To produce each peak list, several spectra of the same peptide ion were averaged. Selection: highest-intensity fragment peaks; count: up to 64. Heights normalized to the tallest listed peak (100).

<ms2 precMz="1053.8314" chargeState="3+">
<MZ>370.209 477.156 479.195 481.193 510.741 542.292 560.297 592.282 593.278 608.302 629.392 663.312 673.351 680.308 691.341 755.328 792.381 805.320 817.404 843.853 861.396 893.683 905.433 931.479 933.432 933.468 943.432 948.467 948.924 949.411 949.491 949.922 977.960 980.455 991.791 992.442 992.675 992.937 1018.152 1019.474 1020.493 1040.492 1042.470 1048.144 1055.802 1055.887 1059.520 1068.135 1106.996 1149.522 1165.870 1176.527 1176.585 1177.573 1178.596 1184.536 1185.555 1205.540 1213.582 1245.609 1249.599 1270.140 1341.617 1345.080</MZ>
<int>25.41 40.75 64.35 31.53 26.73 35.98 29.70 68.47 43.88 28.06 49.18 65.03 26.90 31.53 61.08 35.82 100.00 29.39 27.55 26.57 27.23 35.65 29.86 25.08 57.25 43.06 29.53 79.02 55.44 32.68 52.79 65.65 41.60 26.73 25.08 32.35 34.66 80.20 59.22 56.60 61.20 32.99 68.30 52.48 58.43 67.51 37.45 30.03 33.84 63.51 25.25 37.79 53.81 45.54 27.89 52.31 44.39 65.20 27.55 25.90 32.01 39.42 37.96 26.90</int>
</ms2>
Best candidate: SVPLYMTGVEVSPLC[Carbamidomethyl]SYAGENLEAIC[Carbamidomethyl]SGR [probable]
Monoisotopic mass: 3158.4723 Da
What each peak is: 479.20 (y(4)), 542.29 (b(5)-H2O), 560.30 (b(5)), 592.28 (y(5)), 593.28 (y(5) 13C), 663.31 (y(6)), 691.34 (b(6)), 755.33 (y(14)-NH3++), 792.38 (b(7)), 843.85 (y(15)++), 905.43 (y(8)), 948.47 (b(9)), 948.92 (y(17)++), 949.41 (y(17)++ 13C), 949.92 (y(17)++ 13C2), 991.79 (y(27)+++), 992.44 (y(18)++), 1019.47 (y(9)), 1020.49 (y(9) 13C), 1048.14 (prec-NH3+++), 1059.52 (b(10)-H2O), 1176.59 (b(11)), 1177.57 (b(11) 13C), 1178.60 (b(11) 13C2), 1184.54 (y(22)++), 1205.54 (y(11)), 1245.61 (b(12)-H2O)

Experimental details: The sample material stems from Zea mays. Precursors were fragmented using CID.